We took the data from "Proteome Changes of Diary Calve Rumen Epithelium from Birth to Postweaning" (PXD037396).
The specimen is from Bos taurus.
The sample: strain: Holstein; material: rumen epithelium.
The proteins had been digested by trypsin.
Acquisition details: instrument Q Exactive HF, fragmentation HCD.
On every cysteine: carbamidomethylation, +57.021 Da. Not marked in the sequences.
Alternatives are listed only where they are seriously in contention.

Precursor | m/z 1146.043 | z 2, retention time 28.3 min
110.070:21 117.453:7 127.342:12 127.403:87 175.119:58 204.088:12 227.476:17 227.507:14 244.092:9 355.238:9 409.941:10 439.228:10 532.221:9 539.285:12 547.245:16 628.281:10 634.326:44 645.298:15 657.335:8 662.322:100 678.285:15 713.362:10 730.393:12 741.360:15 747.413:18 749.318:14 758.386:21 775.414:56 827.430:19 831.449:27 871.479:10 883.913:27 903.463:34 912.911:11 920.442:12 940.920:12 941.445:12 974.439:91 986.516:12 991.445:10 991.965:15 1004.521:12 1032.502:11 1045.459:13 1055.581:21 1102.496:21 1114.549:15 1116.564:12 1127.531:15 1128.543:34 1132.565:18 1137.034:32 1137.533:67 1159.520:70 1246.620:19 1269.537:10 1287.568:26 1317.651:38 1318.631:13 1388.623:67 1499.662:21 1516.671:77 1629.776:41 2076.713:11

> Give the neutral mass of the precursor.
2290.071 Da, the result of (m/z minus 1.00728) times 2.

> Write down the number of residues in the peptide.
22 amino acid residues.

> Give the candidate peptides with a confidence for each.
(-17.03)-QVVTGGHIQTQGGAPQAMEQDR
Confidence: secure, 99%

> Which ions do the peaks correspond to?
110.070 is imm(H) | 175.119 is y1 | 244.092 is int(QD) | 547.245 is y4 | 634.326 is a7 | 645.298 is b7-NH3 | 662.322 is b7 | 678.285 is y5 | 747.413 is a8 | 749.318 is y6 | 758.386 is b8-NH3 | 775.414 is b8 | 883.913 is y16++ | 903.463 is b9 | 940.920 is y18++ | 974.439 is y8 | 986.516 is b10-H2O | 991.445 is y19++ | 1004.521 is b10 | 1032.502 is y20-NH3++ | 1045.459 is y9 | 1102.496 is y10 | 1114.549 is b11-H2O | 1132.565 is b11 | 1137.034 is prec-H2O++ | 1137.533 is prec-NH3++ | 1159.520 is y11 | 1246.620 is b13 | 1287.568 is y12 | 1317.651 is b14 | 1388.623 is y13 | 1499.662 is y14-NH3 | 1516.671 is y14 | 1629.776 is y15

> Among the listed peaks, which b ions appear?
b7, b8, b9, b10, b11, b13 and b14.

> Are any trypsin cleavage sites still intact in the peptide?
None were missed.

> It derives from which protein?
Cornulin (CRNN, A0A3Q1M0A1), residues 687 to 708.

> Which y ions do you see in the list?
y1, y4, y5, y6, y8, y9, y10, y11, y12, y13, y14, y15, y16, y18 and y19.